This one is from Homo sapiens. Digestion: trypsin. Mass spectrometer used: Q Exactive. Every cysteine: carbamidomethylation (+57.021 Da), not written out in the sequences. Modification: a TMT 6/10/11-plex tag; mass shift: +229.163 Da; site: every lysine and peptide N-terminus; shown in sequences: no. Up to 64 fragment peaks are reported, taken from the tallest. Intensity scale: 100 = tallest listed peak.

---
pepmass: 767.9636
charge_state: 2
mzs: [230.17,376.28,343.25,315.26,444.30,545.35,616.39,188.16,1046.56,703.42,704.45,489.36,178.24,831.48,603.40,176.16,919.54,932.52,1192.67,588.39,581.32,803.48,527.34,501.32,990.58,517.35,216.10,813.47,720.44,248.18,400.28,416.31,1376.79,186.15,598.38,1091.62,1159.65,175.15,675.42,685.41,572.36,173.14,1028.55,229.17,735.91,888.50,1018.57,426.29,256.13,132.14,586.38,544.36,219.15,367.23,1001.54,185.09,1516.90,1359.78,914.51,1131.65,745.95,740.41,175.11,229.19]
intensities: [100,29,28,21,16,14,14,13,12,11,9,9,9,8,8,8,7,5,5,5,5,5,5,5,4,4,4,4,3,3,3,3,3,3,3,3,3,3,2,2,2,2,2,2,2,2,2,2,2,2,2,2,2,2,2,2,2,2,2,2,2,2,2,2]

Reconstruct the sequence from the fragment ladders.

Precursor (2+) at m/z 767.9636: neutral mass 1533.913 Da.

y series (read from the C-terminus; start 19.018, water plus a proton):
y1 376.28: +357.26 = K(+229.16)
y2 489.36: +113.08 = L/I
y3 603.40: +114.04 = N
y4 704.45: +101.05 = T
y6 919.54: +215.09 = possibly N + T, or Q + S (order not shown)
y7 990.58: +71.04 = A
y8 1091.62: +101.04 = T
y9 1192.67: +101.05 = T
The gap from the last y ion to the whole peptide (MH+) is 342.25, which corresponds to L/I with the terminal +229.16

b series (read from the N-terminus; start 1.007, a proton):
b1 343.25: +342.24 = L/I with the terminal +229.16
b2 444.30: +101.05 = T
b3 545.35: +101.05 = T
b4 616.39: +71.04 = A
b5 703.42: +87.03 = S
b6 831.48: +128.06 = Q
b7 932.52: +101.04 = T
b8 1046.56: +114.04 = N
b9 1159.65: +113.09 = L/I
The whole peptide (MH+ - H2O) lies 357.26 above the last b ion, matching K(+229.16)

Peptide: LTTASQTNIK | calculated mass: 1533.913 Da. These steps cannot tell L from I.

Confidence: 0.99
Peak labels: y1 (376.28); y2 (489.36); y3 (603.40); y4 (704.45); y6 (919.54); y7 (990.58); y8 (1091.62); y9 (1192.67); b1 (343.25); b2 (444.30); b3 (545.35); b4 (616.39); b5 (703.42); b6 (831.48); b7 (932.52); b8 (1046.56); b9 (1159.65); y3-NH3 (586.38); b2-H2O (426.29); b3-H2O (527.34); b4-H2O (598.38); b5-H2O (685.41); b6-H2O (813.47); b7-H2O (914.51); b8-H2O (1028.55); a1 (315.26); a2 (416.31); a3 (517.35); a4 (588.39); a5 (675.42); a6 (803.48); a8 (1018.57); a9 (1131.65); internal SQ (216.10); intact tag (230.17)